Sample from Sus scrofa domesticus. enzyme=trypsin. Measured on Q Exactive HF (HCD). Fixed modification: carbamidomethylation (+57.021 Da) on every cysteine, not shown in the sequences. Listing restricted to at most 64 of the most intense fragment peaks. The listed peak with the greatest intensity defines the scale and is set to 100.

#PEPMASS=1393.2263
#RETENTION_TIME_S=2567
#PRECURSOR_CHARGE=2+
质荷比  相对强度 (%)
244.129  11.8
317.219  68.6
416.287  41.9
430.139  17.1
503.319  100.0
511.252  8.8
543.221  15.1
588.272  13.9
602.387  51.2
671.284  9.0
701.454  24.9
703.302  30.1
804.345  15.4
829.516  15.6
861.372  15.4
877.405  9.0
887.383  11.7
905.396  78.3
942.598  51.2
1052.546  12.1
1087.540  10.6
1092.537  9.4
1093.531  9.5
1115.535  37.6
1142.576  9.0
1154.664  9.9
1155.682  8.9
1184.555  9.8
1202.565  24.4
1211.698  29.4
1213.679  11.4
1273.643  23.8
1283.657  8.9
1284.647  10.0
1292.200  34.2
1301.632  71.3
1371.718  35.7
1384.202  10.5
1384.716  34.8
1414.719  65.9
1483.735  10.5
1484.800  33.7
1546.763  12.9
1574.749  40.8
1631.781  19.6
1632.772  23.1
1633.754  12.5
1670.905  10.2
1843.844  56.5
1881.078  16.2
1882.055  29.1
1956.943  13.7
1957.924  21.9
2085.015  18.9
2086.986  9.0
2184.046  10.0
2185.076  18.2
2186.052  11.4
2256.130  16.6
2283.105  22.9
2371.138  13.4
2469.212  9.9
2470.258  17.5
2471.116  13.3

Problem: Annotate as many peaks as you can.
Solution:
317.219  y3
416.287  y4
503.319  y5
602.387  y6
701.454  y7
829.516  y8
942.598  y9
1154.664  y11
1211.698  y12
1371.718  y13
1484.800  y14
1670.905  y16
1881.078  y18
1292.200  y24++
588.272  b5
703.302  b6
804.345  b7
905.396  b8
1115.535  b10
1202.565  b11
1301.632  b12
1414.719  b13
1574.749  b14
1631.781  b15
1843.844  b17
1956.943  b18
2085.015  b19
2184.046  b20
1092.537  b20++
2283.105  b21
2469.212  b23
887.383  b8-H2O
1184.555  b11-H2O
877.405  a8
1087.540  a10
1273.643  a12
1546.763  a14
1384.202  p-H2O++
1384.716  p-NH3++
244.129  int(SVG)
430.139  int(CGPD)
1632.772  b15 iso1

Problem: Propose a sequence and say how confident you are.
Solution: SDTQRDTTPLSVLCGPDIQVVSVGIK
Confidence: 99%

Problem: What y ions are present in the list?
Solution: y3, y4, y5, y6, y7, y8, y9, y11, y12, y13, y14, y16, y18 and y24.